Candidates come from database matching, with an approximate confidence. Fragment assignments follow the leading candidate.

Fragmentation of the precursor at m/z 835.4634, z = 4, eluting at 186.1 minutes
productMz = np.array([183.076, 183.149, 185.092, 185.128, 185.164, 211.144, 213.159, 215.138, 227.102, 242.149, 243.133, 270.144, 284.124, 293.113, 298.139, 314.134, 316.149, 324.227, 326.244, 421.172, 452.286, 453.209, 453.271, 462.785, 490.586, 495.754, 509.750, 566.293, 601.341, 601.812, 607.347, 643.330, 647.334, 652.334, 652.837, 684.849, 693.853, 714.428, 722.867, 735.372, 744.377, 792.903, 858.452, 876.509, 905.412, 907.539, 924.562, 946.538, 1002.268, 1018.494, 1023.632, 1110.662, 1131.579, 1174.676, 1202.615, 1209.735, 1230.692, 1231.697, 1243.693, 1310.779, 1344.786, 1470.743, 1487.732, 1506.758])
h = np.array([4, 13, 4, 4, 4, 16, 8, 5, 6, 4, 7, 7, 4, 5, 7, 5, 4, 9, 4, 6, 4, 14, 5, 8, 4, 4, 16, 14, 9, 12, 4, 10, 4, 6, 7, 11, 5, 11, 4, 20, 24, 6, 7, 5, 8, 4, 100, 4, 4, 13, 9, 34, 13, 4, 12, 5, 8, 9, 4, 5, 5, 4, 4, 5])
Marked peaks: 183.15 [internal PL-CO], 185.09 [b2-H2O], 185.13 [internal IA], 211.14 [internal PL], 215.14 [internal EI-CO], 242.15 [internal LQ], 243.13 [internal EI], 324.23 [internal PLI], 452.29 [internal PLLQ], 453.21 [b8^2], 453.27 [internal PLIE], 462.79 [y8^2], 509.75 [b9^2], 566.29 [b10^2], 601.34 [y5], 601.81 [b11^2], 643.33 [b12-H2O^2], 652.33 [b12^2], 652.84 [b12^2 iso1], 693.85 [b13-H2O^2], 714.43 [y6], 744.38 [b14-H2O^2], 792.90 [b15-H2O^2], 858.45 [b16^2], 905.41 [b8], 907.54 [y8-NH3], 924.56 [y8], 1018.49 [b9], 1023.63 [y9], 1110.66 [y10], 1131.58 [b10], 1202.62 [b11], 1209.74 [y11], 1310.78 [y12]
Call: TTVHEAHEIIATTTPLIEATVSVPLLQLQGR
Chance of being right: 0.90
Modifications: none
Chemical formula: C148H248N40O47
Calculated monoisotopic mass: 3337.8246 Da
Error: -0.0 ppm
Bonds covered: 13 of 30
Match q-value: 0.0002
Protein: Molybdopterin molybdenumtransferase (moeA, Q8KCT1)
Residues: 20-50
Protein's organism: Chlorobaculum tepidum
Neutral mass: 3337.824 Da
Peptide ends: one end was not made by the enzyme
Order not shown by the fragments: T1-E8, T13-L16, I17-A19, P24-L25, Q27-R31

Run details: Species sampled: Chlorobaculum tepidum TLS. Protease for the digest: trypsin. Fragmentation was done with HCD.